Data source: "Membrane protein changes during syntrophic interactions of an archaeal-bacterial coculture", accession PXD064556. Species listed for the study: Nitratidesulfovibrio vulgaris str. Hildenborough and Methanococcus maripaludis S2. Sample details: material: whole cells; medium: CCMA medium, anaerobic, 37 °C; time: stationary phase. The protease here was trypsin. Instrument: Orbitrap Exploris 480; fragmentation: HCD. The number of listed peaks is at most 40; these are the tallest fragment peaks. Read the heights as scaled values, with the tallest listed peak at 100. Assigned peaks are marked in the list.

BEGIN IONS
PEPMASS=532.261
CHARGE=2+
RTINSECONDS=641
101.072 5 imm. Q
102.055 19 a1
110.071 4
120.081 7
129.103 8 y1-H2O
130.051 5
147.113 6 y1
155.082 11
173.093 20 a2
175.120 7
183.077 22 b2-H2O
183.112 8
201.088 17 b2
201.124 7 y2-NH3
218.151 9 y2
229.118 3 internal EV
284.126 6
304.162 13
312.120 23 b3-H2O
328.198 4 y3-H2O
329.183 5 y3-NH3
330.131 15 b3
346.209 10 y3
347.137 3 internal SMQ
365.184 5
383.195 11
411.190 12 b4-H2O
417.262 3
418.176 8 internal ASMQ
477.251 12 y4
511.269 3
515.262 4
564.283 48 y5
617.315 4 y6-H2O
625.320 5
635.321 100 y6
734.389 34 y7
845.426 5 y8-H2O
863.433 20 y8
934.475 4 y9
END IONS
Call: EAEVASMQAK - very high, 99%
Mods: none
Molecular formula: C43H74N12O17S
Monoisotopic mass: 1062.5016 Da
Share of listed intensity explained: 82%
Backbone bonds with an ion: 9 of 9
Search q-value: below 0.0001
Organism: Nitratidesulfovibrio vulgaris